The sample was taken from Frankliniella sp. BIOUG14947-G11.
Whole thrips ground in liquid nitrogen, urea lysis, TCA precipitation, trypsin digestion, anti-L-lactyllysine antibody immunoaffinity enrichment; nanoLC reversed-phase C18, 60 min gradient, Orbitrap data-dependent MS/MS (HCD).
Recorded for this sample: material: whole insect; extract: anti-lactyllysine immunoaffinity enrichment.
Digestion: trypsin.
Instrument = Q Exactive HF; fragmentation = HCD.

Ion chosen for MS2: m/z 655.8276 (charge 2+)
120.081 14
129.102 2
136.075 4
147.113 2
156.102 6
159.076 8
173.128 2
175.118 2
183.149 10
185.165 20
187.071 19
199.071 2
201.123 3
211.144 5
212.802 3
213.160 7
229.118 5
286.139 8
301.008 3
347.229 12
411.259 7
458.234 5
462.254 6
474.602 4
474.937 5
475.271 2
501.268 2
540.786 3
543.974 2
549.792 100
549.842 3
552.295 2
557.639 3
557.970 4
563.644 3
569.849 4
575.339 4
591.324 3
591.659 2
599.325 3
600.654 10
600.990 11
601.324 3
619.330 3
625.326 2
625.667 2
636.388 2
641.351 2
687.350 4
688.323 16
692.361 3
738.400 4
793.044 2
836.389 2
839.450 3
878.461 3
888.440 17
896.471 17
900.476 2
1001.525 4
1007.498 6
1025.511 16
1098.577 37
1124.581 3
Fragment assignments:
147.11 → y1
347.23 → y2
462.25 → y3
575.34 → y4
738.40 → y5
839.45 → y6
896.47 → y7
1025.51 → y8
1124.58 → y9
187.07 → b2
286.14 → b3
129.10 → y1-H2O
878.46 → y7-H2O
1007.50 → y8-H2O
159.08 → a2
136.08 → immonium Y
Call: DAVEGTYIDK[+72.0211]K
Confidence in the match: probable
Not ruled out: none close
Mods: lactylation on K10
Elemental formula: C57H91N13O22
Monoisotopic mass: 1309.6402 Da
Precursor error: +0.4 ppm
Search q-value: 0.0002
Source protein: Small ribosomal subunit protein uS17 (LOC113206082, A0A6J1SEN7)
Neutral mass: 1309.641 Da